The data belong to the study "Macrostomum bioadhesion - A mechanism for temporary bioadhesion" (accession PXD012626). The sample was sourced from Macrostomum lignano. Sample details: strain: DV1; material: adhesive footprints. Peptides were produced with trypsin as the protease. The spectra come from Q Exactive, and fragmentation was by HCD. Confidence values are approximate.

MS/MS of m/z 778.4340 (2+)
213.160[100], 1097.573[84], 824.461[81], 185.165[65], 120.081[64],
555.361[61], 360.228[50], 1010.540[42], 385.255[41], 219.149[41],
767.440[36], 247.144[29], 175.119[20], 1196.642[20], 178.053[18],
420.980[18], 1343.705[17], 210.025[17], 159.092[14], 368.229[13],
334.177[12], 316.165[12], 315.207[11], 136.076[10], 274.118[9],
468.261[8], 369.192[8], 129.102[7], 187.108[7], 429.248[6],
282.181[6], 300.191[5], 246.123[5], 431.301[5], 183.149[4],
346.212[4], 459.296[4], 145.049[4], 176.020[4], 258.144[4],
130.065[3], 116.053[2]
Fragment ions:
| m/z | ion |
|---|---|
| 175.119 | y1 +R |
| 385.255 | y3 +PI |
| 555.361 | y5 +GI |
| 767.440 | y7 +PD |
| 824.461 | y8 +G |
| 1010.540 | y9 +W |
| 1097.573 | y10 +S |
| 1196.642 | y11 +V |
| 1343.705 | y12 +F |
| 213.160 | b2 +LV |
| 360.228 | b3 +F |
| 459.296 | b4 +V |
| 368.229 | y3-17 |
| 185.165 | a2 |
| 431.301 | a4 |
| 187.108 | int VS |
| 219.149 | int VF-28 |
| 246.123 | int SW-28 |
| 247.144 | int VF |
| 274.118 | int SW |
| 316.165 | int FVS-18 |
| 334.177 | int FVS |
| 346.212 | int VFV |
| 120.081 | imm. F |
| 159.092 | imm. W |
Leading candidate: LVFVSWGPDGIPIR
Match probability: 99%
Molecular formula: C75H114N18O18; Monoisotopic mass: 1554.8558 Da; Precursor mass error: -1.5 ppm; Matched intensity: 86%; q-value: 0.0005; Stretches of unproven order: L1-V2, P8-D9, G10-I11, P12-I13